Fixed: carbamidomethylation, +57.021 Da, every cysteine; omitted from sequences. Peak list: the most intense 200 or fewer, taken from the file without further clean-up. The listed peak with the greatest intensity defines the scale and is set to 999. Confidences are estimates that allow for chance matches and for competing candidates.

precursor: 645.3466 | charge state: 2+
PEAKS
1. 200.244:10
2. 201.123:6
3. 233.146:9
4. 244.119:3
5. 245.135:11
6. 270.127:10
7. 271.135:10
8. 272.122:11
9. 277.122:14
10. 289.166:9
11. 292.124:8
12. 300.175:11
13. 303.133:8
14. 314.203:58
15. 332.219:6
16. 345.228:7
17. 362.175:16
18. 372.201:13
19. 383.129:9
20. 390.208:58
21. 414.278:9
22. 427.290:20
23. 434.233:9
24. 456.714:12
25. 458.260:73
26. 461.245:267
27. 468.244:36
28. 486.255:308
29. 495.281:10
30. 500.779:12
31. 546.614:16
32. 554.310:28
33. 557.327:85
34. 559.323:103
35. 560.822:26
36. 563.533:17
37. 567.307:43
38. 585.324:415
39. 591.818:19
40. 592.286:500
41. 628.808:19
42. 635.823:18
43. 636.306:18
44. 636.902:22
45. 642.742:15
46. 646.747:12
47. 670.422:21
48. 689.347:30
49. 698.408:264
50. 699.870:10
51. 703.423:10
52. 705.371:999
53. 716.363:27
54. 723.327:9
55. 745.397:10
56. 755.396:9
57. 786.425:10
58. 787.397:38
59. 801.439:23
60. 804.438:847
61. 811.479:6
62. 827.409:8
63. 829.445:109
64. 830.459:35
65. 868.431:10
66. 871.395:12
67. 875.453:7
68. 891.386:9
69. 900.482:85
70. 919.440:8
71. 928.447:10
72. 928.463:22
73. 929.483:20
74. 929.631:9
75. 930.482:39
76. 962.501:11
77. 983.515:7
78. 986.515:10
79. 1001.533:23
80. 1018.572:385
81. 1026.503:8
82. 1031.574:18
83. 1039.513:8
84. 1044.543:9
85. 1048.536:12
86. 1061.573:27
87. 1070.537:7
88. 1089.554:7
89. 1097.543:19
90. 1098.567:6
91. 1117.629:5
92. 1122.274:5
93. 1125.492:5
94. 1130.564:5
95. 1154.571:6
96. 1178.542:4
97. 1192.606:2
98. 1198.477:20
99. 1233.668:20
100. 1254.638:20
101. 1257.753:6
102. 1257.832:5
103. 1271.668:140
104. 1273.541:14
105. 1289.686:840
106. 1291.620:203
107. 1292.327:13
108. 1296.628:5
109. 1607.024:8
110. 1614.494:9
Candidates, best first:
1) GDVK[hydroxyisobutyryl]VIMATNR (probable)
Calculated mass: 1288.6809 Da
Intensity explained: 79%
Cleavages seen: 8 of 10
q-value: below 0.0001
Organism: Mus musculus
Residues the ladder does not order: G1-D2, N10-R11
Ion assignments: 705.371 -> y(6) | 804.438 -> y(7) | 1289.686 -> prec | 592.286 -> y(5) | 585.324 -> b(5) | 1018.572 -> y(8) | 486.255 -> b(4) | 461.245 -> y(4) | 698.408 -> b(6) | 829.445 -> b(7) | 559.323 -> y(9)^2+ | 900.482 -> b(8) | 557.327 -> a(5) | 458.260 -> a(4) | 390.208 -> y(3) | 567.307 -> b(5)-H2O | 468.244 -> b(4)-H2O | 1001.533 -> b(9) | 427.290 -> internal K[hydroxyisobutyryl]VI | 372.201 -> y(3)-H2O | 500.779 -> y(8)-H2O^2+ | 272.122 -> b(3) | 786.425 -> y(7)-H2O | 983.515 -> b(9)-H2O | 1117.629 -> y(9)

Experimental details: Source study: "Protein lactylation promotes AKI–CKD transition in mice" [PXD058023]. Organism(s): Mus musculus. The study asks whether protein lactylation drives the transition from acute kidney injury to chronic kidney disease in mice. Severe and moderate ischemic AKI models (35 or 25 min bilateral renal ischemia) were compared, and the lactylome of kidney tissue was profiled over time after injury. Sample conditions: material: kidney. Proteins were cut into peptides with trypsin. For these measurements the instrument was timsTOF Pro. The peak lists were processed by MaxQuant, which moves fragments of known charge to their 1+ m/z.